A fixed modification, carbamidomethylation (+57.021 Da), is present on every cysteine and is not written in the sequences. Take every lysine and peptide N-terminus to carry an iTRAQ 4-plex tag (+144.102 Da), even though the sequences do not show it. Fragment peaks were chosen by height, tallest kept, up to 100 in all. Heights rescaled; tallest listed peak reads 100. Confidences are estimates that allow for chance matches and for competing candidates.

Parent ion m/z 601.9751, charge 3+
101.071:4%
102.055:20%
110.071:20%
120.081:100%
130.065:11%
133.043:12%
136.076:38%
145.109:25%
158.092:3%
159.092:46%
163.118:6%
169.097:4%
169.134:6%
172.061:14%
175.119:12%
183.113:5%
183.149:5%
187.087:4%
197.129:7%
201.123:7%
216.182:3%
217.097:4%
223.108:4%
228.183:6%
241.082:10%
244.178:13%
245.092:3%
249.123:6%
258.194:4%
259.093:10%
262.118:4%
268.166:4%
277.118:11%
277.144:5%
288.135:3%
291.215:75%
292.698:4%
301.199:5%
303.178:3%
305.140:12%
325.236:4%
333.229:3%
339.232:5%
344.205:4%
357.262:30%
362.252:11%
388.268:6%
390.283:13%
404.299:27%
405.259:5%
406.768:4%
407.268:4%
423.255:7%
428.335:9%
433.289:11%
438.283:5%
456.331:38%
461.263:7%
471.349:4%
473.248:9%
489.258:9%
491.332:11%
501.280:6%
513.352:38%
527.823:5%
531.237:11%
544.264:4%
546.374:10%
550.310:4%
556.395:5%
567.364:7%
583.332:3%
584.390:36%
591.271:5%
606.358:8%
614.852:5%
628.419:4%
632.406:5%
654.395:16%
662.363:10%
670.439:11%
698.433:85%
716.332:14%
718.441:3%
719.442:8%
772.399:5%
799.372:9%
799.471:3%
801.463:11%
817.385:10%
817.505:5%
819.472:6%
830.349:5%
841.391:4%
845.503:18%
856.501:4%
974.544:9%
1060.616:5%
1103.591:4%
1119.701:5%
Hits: {"AQEENTWFSYLK": "secure, 99%"}
Modifications: only the fixed ones
Monoisotopic mass: 1802.9083 Da
Mass error: -2.7 ppm
Bonds covered: 9 of 11
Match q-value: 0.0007
Protein: Soluble calcium-activated nucleotidase 1 (Cant1, Q8VCF1)
Protein's organism: Mus musculus
Explained peaks: y1 = 291.22; y2 = 404.30; y3 = 567.36; y4 = 654.40; y5 = 801.46; b2 = 344.21; b3 = 473.25; b5 = 716.33; b6 = 817.39; b6-H2O = 799.37; immonium Q = 101.07; immonium E = 102.06; immonium F = 120.08; immonium Y = 136.08; immonium W = 159.09; tag ion = 145.11

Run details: The biological source of the sample is Mus musculus. Sample conditions: material: sperm; itraq mix: Cmtm4 knockout and wild type. Protease for the digest: trypsin. MS used: Q Exactive.